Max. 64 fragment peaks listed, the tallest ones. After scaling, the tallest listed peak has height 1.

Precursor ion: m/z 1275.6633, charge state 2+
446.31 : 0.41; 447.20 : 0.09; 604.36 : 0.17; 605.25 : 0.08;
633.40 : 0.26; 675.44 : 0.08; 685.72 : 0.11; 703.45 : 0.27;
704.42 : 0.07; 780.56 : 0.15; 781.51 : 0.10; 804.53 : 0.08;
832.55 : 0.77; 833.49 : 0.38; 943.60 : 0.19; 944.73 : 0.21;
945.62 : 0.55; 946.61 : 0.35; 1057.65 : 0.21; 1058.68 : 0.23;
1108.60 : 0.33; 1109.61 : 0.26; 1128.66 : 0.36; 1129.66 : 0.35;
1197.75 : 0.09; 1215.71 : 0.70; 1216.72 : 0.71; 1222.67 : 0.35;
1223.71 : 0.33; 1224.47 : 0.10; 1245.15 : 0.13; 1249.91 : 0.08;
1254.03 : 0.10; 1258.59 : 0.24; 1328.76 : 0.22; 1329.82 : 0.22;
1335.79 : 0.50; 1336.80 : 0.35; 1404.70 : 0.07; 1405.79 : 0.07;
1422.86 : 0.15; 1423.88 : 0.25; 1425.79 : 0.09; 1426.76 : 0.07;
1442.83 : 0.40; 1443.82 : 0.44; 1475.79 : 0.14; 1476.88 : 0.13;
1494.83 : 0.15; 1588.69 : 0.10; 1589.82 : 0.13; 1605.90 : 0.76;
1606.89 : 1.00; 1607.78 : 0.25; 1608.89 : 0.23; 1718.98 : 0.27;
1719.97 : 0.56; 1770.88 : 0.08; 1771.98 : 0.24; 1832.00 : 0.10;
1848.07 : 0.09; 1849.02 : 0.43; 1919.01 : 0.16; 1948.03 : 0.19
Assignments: y(3) 633.40; y(4) 780.56; y(5) 943.60; y(6) 1057.65; y(7) 1128.66; y(8) 1215.71; y(9) 1328.76; y(10) 1442.83; y(11) 1605.90; y(12) 1718.98; y(13) 1848.07; b(2) 446.31; b(4) 604.36; b(5) 703.45; b(6) 832.55; b(7) 945.62; b(8) 1108.60; b(9) 1222.67; b(10) 1335.79; b(11) 1422.86; b(14) 1770.88; y(8)-H2O 1197.75; y(10)-NH3 1425.79; b(11)-H2O 1404.70; b(12)-H2O 1475.79; b(13)-H2O 1589.82; a(5) 675.44; a(6) 804.53; b(2) isotope 447.20; b(4) isotope 605.25; b(5) isotope 704.42; y(4) isotope 781.51; b(6) isotope 833.49; b(7) isotope 946.61; b(8) isotope 1109.61; b(9) isotope 1223.71; y(9) isotope 1329.82; b(10) isotope 1336.80; y(10)-NH3 isotope 1426.76; y(10) isotope 1443.82; b(12)-H2O isotope 1476.88
Top hit: [TMT6plex]-TDGTVEIYNLSANYFQEK[TMT6plex], near certain, 99%
Formula: C109[13C]8H178N24[15N]2O37 | Precursor mass error: +2.6 ppm | Explained intensity: 64% | Bonds covered: 13 of 17 | From protein: U3 small nucleolar RNA-associated protein 4 homolog (UTP4, Q969X6) | Position in protein: 36-53 | Organism: Homo sapiens

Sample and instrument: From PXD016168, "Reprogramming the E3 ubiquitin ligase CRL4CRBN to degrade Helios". Sample origin: Homo sapiens. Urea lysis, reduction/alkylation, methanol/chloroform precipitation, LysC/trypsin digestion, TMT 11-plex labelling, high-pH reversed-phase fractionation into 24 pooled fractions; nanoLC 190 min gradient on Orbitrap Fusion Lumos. Experimental condition: run type: fraction series; strain: Jurkat; material: cells; health: T-cell acute lymphoblastic leukemia cell line; time: 4 hours; tmt channels: vehicle (DMSO) x3, ALV1 1 µM, ALV2 1 µM; fraction: 12. The protein sample was treated with trypsin for digestion. Instrument: Orbitrap Fusion Lumos (fragmentation by CID). Expect fragment mass errors of up to 0.5 m/z.